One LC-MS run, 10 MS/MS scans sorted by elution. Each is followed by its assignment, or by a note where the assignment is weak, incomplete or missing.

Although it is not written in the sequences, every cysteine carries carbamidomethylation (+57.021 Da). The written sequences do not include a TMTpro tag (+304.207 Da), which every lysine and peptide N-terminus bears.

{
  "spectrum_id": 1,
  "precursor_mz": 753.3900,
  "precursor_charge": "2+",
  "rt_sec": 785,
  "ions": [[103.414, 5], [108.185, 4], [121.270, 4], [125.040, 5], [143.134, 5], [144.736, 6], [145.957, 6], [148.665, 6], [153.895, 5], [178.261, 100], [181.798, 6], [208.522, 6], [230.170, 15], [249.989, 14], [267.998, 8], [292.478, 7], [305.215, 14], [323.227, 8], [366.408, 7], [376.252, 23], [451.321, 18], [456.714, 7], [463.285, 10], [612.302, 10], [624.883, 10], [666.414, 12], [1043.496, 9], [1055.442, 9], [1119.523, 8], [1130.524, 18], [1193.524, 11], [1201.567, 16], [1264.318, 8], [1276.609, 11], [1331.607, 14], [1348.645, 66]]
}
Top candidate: ASGCCQSK, 0.95
Neutral mass: 1504.765 Da
Order taken from the database: G3-C5, Q6-S7
Peak labels: b1 = 376.252, y7 = 1130.524, y1 = 451.321, cleaved tag = 305.215, y3 = 666.414, b2 = 463.285, y6 = 1043.496

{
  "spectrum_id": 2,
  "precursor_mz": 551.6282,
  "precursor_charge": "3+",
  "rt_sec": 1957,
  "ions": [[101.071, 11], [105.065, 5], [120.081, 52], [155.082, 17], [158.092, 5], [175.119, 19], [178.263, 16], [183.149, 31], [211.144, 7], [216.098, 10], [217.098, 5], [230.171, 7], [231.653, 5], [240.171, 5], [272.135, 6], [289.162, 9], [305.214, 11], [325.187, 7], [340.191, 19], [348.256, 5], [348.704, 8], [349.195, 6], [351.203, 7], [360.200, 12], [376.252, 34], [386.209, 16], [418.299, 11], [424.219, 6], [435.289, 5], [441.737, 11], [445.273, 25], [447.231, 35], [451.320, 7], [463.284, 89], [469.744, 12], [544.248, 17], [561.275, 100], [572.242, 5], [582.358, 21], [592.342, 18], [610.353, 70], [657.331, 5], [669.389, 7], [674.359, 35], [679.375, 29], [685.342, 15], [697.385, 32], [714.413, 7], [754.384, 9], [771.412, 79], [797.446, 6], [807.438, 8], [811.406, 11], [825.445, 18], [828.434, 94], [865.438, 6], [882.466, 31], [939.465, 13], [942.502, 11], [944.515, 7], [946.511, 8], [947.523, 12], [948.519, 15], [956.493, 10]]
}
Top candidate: ASFSQGPINSANR, 0.99
Neutral mass: 1651.863 Da
Order taken from the database: none
Peak labels: y5 = 561.275, y8 = 828.434, b2 = 463.284, y7 = 771.412, b3 = 610.353, immonium F = 120.081, y4 = 447.231, y6 = 674.359, b1 = 376.252, b4 = 697.385, internal PI-28 = 183.149, b6 = 882.466, b4-18 = 679.375, b2-18 = 445.273, a3 = 582.358, y1 = 175.119, b5 = 825.445, b3-18 = 592.342, y5-17 = 544.248, internal GP = 155.082, y7(2+) = 386.209, y9-17 = 939.465, y3 = 360.200, y9-18(2+) = 469.744, cleaved tag = 305.214, y8-17 = 811.406, immonium Q = 101.071, y9 = 956.493, internal SQ = 216.098, y2 = 289.162, y7-17 = 754.384, b5-18 = 807.438, internal PI = 211.144, a4 = 669.389, internal PIN = 325.187, y2-17 = 272.135, b6-17 = 865.438, a5 = 797.446, a1 = 348.256, y1-17 = 158.092, a2 = 435.289, y6-17 = 657.331

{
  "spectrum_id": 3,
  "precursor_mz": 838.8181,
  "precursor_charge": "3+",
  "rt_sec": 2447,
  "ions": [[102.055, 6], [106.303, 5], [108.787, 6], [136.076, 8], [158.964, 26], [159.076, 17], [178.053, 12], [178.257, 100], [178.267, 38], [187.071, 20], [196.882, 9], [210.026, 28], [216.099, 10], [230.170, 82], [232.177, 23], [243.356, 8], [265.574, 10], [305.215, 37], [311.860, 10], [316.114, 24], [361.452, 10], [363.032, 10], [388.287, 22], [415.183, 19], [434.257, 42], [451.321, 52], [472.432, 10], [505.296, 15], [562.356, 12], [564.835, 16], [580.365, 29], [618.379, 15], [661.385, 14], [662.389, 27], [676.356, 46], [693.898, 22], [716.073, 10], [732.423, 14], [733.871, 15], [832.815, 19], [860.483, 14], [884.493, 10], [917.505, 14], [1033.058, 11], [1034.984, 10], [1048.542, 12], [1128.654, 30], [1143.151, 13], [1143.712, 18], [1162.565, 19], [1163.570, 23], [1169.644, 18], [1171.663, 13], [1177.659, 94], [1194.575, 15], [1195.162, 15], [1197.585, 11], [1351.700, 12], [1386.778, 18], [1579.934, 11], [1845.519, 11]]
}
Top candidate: EKFDNEMKEK, 0.75
Neutral mass: 2513.432 Da
Peak labels: y1 = 451.321, b1 = 434.257, cleaved tag = 305.215, b4 = 1128.654, y2 = 580.365, y6(2+) = 693.898, prec-18(3+) = 832.815, y6 = 1386.778, y4 = 1143.712, b4(2+) = 564.835, y2-18 = 562.356, immonium E = 102.055

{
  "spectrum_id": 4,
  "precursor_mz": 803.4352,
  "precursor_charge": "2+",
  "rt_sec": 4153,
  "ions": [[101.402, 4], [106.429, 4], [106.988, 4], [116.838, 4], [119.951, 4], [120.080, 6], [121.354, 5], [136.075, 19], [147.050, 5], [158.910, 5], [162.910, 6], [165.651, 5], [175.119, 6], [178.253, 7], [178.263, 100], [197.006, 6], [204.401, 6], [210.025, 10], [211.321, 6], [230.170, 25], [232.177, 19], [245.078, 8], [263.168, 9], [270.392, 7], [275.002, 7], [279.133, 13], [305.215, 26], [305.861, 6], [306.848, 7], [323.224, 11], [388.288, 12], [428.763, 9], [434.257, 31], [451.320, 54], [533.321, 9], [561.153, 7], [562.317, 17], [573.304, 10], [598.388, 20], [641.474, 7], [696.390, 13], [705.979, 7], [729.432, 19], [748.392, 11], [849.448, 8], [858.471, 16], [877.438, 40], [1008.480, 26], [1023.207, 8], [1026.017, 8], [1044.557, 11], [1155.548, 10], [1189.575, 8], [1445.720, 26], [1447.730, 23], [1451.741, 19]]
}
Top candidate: EQWEMFK, 0.99
Neutral mass: 1604.856 Da
Order taken from the database: none
Peak labels: y1 = 451.320, b4 = 877.438, b1 = 434.257, b5 = 1008.480, cleaved tag = 305.215, y2 = 598.388, y3 = 729.432, b2 = 562.317, y4 = 858.471, b3 = 748.392, y5 = 1044.557, b6 = 1155.548, a4 = 849.448, immonium F = 120.080

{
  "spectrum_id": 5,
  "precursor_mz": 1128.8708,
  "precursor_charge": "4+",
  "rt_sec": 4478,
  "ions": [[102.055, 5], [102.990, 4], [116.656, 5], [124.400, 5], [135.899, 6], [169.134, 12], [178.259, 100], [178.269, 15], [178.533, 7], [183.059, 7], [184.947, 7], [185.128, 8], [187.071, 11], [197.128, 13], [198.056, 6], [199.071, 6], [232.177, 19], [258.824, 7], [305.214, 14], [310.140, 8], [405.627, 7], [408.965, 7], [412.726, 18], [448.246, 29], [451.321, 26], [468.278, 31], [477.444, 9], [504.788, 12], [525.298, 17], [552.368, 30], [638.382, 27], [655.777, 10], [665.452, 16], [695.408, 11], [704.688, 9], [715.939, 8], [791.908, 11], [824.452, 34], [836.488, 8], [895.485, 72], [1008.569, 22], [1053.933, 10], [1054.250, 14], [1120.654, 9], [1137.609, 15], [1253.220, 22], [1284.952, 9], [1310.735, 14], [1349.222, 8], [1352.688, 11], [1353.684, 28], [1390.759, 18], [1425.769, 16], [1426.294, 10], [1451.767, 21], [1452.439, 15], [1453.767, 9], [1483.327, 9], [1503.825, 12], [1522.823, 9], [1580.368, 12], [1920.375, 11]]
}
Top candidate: YGIGEALESEPVIACNPYKRPGPPSTPEASAITK, 0.90
Neutral mass: 4511.454 Da
Order taken from the database: S9-E10, P11-I13, A14-N16, P17-T26, P27-A31
Peak labels: b6 = 895.485, b5 = 824.452, b1 = 468.278, y2 = 552.368, b10 = 1353.684, b3 = 638.382, y1 = 451.321, y18(2+) = 1253.220, b7 = 1008.569, b2 = 525.298, y21(2+) = 1425.769, y3 = 665.452, b8 = 1137.609, cleaved tag = 305.214, internal PV = 197.128, y24(2+) = 1580.368, internal PV-28 = 169.134, internal GE = 187.071, b4 = 695.408, y24(3+) = 1053.933, y8 = 1120.654, y23-18(2+) = 1522.823, internal AL = 185.128, immonium E = 102.055

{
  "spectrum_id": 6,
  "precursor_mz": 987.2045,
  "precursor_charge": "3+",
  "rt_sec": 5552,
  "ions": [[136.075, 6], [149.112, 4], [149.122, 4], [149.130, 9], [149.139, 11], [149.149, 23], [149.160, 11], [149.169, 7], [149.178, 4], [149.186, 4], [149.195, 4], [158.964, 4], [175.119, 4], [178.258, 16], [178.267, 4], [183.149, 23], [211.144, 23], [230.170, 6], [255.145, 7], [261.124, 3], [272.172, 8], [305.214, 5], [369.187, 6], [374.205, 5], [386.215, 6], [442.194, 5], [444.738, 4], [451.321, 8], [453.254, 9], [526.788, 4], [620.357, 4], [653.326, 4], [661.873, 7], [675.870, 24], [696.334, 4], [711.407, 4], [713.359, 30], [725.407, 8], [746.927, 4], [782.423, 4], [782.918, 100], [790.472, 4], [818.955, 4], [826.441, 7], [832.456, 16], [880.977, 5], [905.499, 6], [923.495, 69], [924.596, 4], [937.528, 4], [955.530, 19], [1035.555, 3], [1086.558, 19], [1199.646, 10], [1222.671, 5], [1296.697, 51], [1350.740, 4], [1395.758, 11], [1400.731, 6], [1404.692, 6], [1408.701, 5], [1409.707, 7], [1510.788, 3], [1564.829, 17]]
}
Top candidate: LTRDDFLGQVDVPLYPLPTENPR, 0.99
Neutral mass: 2958.592 Da
Order taken from the database: L1-D4, L7-G8, P18-E20
Peak labels: b11(2+) = 782.918, y8 = 923.495, y11 = 1296.697, y6 = 713.359, b9(2+) = 675.870, internal PL = 211.144, internal PL-28 = 183.149, y9 = 1086.558, b11 = 1564.829, b12(2+) = 832.456, y12 = 1395.758, y10 = 1199.646, b5(2+) = 453.254, y2 = 272.172, b10(2+) = 725.407, y7 = 826.441, y2-17 = 255.145, b5 = 905.499, y3 = 386.215, y3-17 = 369.187, immonium Y = 136.075, b13(2+) = 880.977, cleaved tag = 305.214, internal PLY = 374.205, internal PTEN = 442.194, b8 = 1222.671, b4 = 790.472, y6-17 = 696.334, y1 = 175.119, b9 = 1350.740, b14(2+) = 937.528, b5-17(2+) = 444.738, b6(2+) = 526.788, internal YP = 261.124, y13 = 1510.788

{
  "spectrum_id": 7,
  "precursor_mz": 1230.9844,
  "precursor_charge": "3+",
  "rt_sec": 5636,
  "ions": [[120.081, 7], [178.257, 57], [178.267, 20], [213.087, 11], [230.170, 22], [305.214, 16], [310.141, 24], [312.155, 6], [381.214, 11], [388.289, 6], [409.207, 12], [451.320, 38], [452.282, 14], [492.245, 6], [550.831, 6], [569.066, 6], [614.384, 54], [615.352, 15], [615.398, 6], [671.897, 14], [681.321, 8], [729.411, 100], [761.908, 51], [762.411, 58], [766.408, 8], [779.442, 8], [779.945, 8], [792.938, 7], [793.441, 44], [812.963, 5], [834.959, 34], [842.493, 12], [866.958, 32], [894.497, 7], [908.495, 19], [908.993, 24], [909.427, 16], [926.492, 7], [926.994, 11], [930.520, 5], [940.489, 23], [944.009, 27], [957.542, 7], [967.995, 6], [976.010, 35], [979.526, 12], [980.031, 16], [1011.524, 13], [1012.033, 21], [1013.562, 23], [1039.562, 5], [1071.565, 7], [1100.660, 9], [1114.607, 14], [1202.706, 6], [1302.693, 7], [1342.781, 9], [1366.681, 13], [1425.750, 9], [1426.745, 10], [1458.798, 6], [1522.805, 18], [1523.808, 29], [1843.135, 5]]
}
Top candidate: FSKEEIDQM(+15.99)FAAFPPDVTGNLDYK, 0.99
Neutral mass: 3689.931 Da
Order taken from the database: S2-E4, D7-Q8, P15-V17, G19-N20
Peak labels: y3 = 729.411, y11(2+) 13C = 762.411, y2 = 614.384, y11(2+) = 761.908, b8(2+) = 793.441, y1 = 451.320, b11(2+) = 976.010, b9(2+) = 866.958, y11 13C = 1523.808, internal PPD = 310.141, b10(2+) = 940.489, y6 = 1013.562, b12(2+) 13C = 1012.033, y11 = 1522.805, cleaved tag = 305.214, b5(2+) = 615.352, y7 = 1114.607, b6(2+) = 671.897, b1 = 452.282, b12(2+) = 1011.524, internal PPDV = 409.207, y4 = 842.493, internal PD = 213.087, y10 13C = 1426.745, b4 = 1100.660, b6 = 1342.781, y10 = 1425.750, immonium F = 120.081, b4(2+) = 550.831, internal PDV = 312.155

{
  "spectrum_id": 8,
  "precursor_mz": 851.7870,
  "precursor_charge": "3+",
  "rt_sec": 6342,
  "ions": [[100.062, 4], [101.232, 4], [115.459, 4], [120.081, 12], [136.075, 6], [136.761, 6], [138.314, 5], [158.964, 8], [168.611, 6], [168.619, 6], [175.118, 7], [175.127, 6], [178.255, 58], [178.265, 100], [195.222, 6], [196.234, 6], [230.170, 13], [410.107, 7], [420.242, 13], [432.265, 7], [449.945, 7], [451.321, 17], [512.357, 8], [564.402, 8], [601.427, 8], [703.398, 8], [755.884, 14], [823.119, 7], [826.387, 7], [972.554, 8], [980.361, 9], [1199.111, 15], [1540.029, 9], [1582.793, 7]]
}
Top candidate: none found
Neutral mass: 2552.339 Da

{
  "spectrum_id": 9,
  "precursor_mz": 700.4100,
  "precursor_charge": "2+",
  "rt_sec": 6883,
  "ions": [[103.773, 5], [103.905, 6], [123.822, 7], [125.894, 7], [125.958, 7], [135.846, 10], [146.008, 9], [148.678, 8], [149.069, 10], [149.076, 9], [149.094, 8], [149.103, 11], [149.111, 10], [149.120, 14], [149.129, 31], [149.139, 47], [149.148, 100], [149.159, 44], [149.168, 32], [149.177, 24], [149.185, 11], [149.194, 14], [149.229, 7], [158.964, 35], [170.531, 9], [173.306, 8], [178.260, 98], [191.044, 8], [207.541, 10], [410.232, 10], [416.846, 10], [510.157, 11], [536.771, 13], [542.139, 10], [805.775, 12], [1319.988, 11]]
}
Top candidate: unknown
Neutral mass: 1398.805 Da

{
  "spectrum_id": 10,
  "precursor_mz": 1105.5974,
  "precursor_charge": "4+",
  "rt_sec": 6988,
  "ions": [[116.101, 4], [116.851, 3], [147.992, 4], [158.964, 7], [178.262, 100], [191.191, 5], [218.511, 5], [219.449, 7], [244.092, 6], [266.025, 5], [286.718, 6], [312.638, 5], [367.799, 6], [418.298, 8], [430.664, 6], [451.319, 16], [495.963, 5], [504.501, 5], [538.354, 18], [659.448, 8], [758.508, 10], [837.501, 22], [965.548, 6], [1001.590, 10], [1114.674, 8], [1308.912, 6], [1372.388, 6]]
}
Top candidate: IIGAVDQIQLTQAQLEERQAEMEGAVQSIQGELSK, 0.90
Neutral mass: 4418.360 Da
Order taken from the database: I2-A4, D6-Q7, Q9-I29, G31-L33
Peak labels: y5 = 837.501, y2 = 538.354, y1 = 451.319, b7 = 1001.590, b5 = 758.508, b8 = 1114.674, b1 = 418.298, b4 = 659.448, y6 = 965.548

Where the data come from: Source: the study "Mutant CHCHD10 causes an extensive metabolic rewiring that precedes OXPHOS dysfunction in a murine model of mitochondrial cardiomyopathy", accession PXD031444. Taxonomy: Mus musculus. Recorded for this sample: material: heart. Enzymatic digestion was performed using trypsin. For these measurements the instrument was Orbitrap Fusion Lumos and fragmentation was done by HCD.